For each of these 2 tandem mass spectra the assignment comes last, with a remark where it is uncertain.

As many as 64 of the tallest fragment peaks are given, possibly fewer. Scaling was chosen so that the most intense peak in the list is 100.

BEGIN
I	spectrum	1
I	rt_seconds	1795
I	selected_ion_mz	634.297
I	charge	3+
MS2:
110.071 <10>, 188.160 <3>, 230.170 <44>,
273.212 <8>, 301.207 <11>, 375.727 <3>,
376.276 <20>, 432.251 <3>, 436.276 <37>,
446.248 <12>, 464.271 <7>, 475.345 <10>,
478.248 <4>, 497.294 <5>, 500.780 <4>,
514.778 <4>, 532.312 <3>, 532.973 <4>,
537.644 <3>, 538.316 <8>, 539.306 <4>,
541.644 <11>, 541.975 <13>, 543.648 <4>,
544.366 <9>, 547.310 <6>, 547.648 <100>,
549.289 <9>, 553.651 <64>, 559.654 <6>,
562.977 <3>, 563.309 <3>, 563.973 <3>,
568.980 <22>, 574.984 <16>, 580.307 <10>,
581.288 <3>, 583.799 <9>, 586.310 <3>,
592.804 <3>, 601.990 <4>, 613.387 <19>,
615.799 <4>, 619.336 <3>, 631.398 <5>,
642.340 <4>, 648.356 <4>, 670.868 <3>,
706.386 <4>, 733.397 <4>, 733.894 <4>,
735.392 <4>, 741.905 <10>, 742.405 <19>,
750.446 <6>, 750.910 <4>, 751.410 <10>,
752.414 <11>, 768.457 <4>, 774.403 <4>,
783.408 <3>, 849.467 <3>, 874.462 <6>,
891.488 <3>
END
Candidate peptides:
* [TMT6plex]-AYM[Oxidation]TS[Phospho]RHSS[Phospho]VK[TMT6plex], probability 50%
* [TMT6plex]-AYM[Oxidation]T[Phospho]SRHSS[Phospho]VK[TMT6plex], probability 40%
Explained peaks (best match): H immonium = 110.071, intact tag = 230.170, a1 = 273.212, b1 = 301.207, y1 = 376.276, a2 = 436.276, b2 = 464.271, y2 = 475.345, y3-H3PO4 = 544.366, b3-CH4SO = 547.310, b8-H3PO4(2+) = 581.288, y4-H3PO4 = 631.398, y3 = 642.340, b4-CH4SO = 648.356, y5-H3PO4 = 768.457

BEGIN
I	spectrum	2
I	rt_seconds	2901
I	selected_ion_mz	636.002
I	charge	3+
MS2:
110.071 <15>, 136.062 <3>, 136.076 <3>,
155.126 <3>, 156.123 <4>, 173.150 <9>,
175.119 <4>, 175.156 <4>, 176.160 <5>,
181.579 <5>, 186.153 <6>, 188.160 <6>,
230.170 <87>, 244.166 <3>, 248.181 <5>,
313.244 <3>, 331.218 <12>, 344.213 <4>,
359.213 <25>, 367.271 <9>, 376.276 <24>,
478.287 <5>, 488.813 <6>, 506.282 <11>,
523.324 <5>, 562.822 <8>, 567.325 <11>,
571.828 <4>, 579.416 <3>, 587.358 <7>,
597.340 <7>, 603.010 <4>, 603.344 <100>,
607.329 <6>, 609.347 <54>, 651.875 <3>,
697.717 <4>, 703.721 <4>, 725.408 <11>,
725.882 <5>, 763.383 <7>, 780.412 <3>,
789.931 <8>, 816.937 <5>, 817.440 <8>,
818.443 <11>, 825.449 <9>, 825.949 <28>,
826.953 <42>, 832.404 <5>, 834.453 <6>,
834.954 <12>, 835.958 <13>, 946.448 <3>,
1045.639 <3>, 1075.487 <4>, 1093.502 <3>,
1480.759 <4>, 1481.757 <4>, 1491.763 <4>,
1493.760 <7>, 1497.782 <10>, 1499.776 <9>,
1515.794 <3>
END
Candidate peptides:
* [TMT6plex]-EFEQS[Phospho]NEK[TMT6plex]K[TMT6plex], probability 99%
Theoretical neutral mass: 1904.9853 Da
Explained peaks: intact tag = 230.170, a1 = 331.218, b1 = 359.213, y2(2+) = 367.271, y1 = 376.276, a2 = 478.287, y4(2+) = 488.813, b2 = 506.282, y5-H3PO4(2+) = 523.324, y6-H3PO4(2+) = 587.358, precursor-H3PO4(3+) = 603.344, a3 = 607.329, y7-H3PO4(2+) = 651.875, y8-H3PO4(2+) = 725.408, b4 = 763.383, b5-H3PO4 = 832.404, b6-H3PO4 = 946.448, y5-H3PO4 = 1045.639, b7-H3PO4 = 1075.487

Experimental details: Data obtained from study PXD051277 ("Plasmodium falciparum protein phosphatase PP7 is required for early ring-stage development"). The origin of the sample is Plasmodium falciparum 3D7. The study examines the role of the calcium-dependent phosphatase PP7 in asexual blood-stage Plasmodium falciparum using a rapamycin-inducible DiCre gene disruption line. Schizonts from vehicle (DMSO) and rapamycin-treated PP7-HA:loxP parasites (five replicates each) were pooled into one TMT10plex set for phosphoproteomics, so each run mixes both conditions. Experimental condition: strain: 3D7 DiCre PP7-HA:loxP; material: schizonts (saponin-lysed parasite pellet); medium: RPMI 1640 with Albumax II in human erythrocytes; extract: SMOAC phosphopeptide enrichment, basic reversed-phase fractionation; tmt channels: vehicle (DMSO) vs rapamycin-induced PP7 disruption, 5 each; fraction: fraction 4. Digestion of the proteins employed trypsin. Instrument used: Orbitrap Eclipse. Fragmentation used: HCD.